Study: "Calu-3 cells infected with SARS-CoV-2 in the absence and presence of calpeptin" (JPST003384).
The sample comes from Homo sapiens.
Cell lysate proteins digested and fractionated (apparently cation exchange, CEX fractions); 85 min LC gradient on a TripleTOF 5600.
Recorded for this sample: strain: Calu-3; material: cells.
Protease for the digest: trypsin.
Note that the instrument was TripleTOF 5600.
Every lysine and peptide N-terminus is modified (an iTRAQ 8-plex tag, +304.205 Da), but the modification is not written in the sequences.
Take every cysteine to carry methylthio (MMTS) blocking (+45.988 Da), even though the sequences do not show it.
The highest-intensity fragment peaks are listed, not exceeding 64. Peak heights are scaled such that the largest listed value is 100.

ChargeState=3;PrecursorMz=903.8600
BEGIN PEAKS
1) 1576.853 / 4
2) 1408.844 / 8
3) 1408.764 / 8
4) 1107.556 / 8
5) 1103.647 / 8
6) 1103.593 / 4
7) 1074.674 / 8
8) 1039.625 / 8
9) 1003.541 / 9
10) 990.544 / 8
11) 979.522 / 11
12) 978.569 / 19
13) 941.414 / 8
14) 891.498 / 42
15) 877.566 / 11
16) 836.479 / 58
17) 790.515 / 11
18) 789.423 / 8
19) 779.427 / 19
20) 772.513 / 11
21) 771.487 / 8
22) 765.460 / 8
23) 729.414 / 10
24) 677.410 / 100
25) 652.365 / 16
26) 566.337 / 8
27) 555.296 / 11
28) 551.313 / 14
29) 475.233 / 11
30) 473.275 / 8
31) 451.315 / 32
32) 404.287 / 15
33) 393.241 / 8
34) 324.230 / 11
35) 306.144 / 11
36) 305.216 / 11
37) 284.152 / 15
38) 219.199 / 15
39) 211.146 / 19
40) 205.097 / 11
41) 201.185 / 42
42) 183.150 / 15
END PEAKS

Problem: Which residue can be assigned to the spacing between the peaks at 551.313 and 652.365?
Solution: The separation is 101.052, consistent with threonine (T) at residue mass 101.048.

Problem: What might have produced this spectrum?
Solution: VM(+15.99)TIAPGLFGTPLLTSLPEK, 99%

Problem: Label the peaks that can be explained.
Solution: 677.410 y_3, 836.479 b_5, 451.315 y_1, 978.569 y_6, 652.365 b_3, 404.287 b_1, 551.313 b_2, 205.097 internal FG, 306.144 internal FGT, 1103.647 b_8, 765.460 b_4, 990.544 b_7, 1408.764 b_11

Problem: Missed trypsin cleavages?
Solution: No missed cleavages.

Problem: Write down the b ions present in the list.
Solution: b1, b2, b3, b4, b5, b7, b8 and b11.